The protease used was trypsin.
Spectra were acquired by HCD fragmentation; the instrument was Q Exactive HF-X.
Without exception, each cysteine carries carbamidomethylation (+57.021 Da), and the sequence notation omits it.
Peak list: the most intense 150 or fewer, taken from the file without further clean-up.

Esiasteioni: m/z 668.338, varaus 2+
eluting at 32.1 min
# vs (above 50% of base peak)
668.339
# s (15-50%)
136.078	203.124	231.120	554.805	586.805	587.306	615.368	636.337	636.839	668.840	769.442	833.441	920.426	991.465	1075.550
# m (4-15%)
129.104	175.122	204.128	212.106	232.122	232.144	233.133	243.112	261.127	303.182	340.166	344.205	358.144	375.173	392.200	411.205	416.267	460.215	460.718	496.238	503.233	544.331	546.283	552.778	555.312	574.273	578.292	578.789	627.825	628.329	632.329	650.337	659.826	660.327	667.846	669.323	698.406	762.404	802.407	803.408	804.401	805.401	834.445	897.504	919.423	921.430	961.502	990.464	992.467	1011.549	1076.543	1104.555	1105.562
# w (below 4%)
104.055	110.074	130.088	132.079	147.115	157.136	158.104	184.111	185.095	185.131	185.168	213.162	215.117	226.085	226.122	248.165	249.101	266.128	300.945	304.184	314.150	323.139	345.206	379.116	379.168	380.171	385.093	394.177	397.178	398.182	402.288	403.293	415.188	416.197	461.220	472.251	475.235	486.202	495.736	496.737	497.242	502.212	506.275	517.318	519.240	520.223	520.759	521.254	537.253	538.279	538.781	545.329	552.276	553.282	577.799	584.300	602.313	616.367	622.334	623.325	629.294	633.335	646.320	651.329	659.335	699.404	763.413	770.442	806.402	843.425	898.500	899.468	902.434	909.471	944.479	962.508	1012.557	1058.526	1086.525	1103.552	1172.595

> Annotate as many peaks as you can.
175.12	y1 +R
232.14	y2 +G
303.18	y3 +A
416.27	y4 +L
544.33	y5 +Q
615.37	y6 +A
762.40	y7 +M(+15.99)
833.44	y8 +A
961.50	y9 +Q
1075.55	y10 +N
538.28	y10 2+
1172.60	y11 +P
586.81	y11 2+
261.13	b2 +YP
375.17	b3 +N
503.23	b4 +Q
574.27	b5 +A
215.12	y2-NH3
698.41	y7-CH4SO
769.44	y8-CH4SO
897.50	y9-CH4SO
944.48	y9-NH3
1011.55	y10-CH4SO
1058.53	y10-NH3
506.28	y10-CH4SO 2+
554.81	y11-CH4SO 2+
578.29	y11-NH3 2+
358.14	b3-NH3
486.20	b4-NH3
1086.53	b10-H2O
233.13	a2
475.24	a4
636.34	parent-CH4SO 2+
659.34	parent-H2O 2+
659.83	parent-NH3 2+
668.34	parent 2+
314.15	int NQA
340.17	int PNQ
411.21	int PNQA
104.06	Imm-M
136.08	Imm-Y
304.18	y3 isotope
538.78	y10 2+ isotope
545.33	y5 isotope
578.79	y11-NH3 2+ isotope
587.31	y11 2+ isotope
616.37	y6 isotope
636.84	parent-CH4SO 2+ isotope
660.33	parent-NH3 2+ isotope
668.84	parent 2+ isotope
699.40	y7-CH4SO isotope
763.41	y7 isotope
770.44	y8-CH4SO isotope
834.45	y8 isotope
898.50	y9-CH4SO isotope
962.51	y9 isotope
1012.56	y10-CH4SO isotope

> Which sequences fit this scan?
YPNQAM(+15.99)AQLAGR 0.99

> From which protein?
Aminopeptidase (BTBSAS_200005, A0A1D2L015, Brochothrix thermosphacta), residues 137 to 148.

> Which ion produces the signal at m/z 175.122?
Ion y1 is the peak at m/z 175.122: the last residue (R), charge 1+.

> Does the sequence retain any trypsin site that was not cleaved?
No missed sites.

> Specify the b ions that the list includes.
b2, b3, b4 and b5.